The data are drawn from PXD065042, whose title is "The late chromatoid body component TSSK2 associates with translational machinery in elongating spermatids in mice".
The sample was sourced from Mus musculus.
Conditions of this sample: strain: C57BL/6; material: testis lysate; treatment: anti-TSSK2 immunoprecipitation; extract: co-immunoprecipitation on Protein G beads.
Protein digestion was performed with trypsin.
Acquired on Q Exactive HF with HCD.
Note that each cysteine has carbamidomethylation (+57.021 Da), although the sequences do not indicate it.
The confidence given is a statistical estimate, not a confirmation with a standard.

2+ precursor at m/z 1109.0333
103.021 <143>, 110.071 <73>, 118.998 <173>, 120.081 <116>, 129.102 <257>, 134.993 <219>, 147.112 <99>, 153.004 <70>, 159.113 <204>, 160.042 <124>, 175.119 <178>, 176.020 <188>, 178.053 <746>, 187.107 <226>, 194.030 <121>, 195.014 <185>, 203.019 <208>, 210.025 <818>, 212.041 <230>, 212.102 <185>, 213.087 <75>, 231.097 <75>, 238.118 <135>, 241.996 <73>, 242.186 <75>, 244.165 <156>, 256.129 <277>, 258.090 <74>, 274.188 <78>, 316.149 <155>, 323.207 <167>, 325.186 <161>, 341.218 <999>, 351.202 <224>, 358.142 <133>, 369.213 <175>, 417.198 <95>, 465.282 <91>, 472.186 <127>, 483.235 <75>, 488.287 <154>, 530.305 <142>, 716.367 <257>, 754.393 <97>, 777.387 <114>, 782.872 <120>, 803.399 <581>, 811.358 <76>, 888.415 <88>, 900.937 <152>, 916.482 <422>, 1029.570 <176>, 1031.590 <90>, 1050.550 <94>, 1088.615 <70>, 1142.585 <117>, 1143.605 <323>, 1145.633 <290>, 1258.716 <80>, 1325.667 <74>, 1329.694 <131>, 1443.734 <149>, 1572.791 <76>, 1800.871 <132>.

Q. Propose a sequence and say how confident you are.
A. SVETPMENWNLLSGEQQVR
Certainty: almost certain

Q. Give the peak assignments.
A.
159.113: a2
175.119: y1
187.107: b2
274.188: y2
316.149: b3
341.218: int(NLL)
358.142: int(PME)
417.198: b4
472.186: int(PMEN)
530.305: y4
716.367: y6
803.399: y7
900.937: y15^2
916.482: y8
1029.570: y9
1143.605: y10
1329.694: y11
1443.734: y12
1572.791: y13
1800.871: y15